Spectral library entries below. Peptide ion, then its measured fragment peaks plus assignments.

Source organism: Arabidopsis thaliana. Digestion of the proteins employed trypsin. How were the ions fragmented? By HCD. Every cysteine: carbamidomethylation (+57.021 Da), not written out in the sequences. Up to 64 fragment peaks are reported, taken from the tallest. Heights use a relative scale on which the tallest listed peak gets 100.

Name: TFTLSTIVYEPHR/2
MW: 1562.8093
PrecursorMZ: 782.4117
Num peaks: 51
136.286 1
142.448 1
157.097 2
163.952 1
175.119 9 y(1)
178.201 5
178.213 38
178.233 100
178.251 5
187.144 3
189.086 1
197.128 3
209.039 1
211.143 2
215.139 11
221.128 15 a(2)
228.232 1
231.112 2 b(2)-H2O
249.123 9 b(2)
252.942 2
284.159 2
332.161 9 b(3)-H2O
350.172 7 b(3)
364.702 2
381.988 2
392.206 4 y(3)-NH3
409.230 12 y(3)
417.249 2
435.269 3
445.245 3 b(4)-H2O
532.288 5
538.274 3 y(4)
550.299 5
551.293 2 y(9)++
649.366 4
701.338 7 y(5)
720.402 3
764.583 2
800.402 17 y(6)
834.445 3
904.457 3
913.487 7 y(7)
921.476 8
933.468 2
1014.536 11 y(8)
1065.543 2
1087.583 3
1101.566 17 y(9)
1164.610 2
1214.657 7 y(10)
1315.694 6 y(11)
P(correct): 0.99

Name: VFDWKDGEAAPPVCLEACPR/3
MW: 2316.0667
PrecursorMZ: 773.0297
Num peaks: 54
159.091 6 immonium W
162.007 2
169.133 11 int PV-CO
178.210 7
178.230 100
188.049 2
195.113 2 int PP
197.128 6 int PV
219.149 11 a(2)
246.127 3 int CL-CO
247.144 4 b(2)
255.146 6 y(2)-NH3
272.171 7 y(2)
274.122 3 int CL
294.181 7 int PPV
315.176 2
357.159 5 int PVC
362.171 8 b(3)
373.137 3 int DGEA
415.173 2 y(3)-NH3
426.219 2
430.210 3 int DWK
432.205 3 y(3)
444.172 4
454.214 5 int PPVC
501.232 5
503.240 17 y(4)
515.734 3 b(9)-H2O++
545.234 2 int DWKD
548.252 2 b(4)
551.264 11 y(9)++
572.268 15
573.264 5
599.790 81 y(10)++
632.282 21 y(5)
731.313 2
745.367 19 y(6)
758.348 5
767.375 3
802.335 4
873.370 3
905.398 56 y(7)
977.433 4 b(8)
1004.463 18 y(8)
1006.454 4
1020.432 3
1048.478 6 b(9)
1050.460 3
1084.482 3 y(9)-NH3
1091.524 3 a(10)
1101.516 66 y(9)
1101.788 3
1119.503 12 b(10)
1198.569 26 y(10)
P(correct): 0.99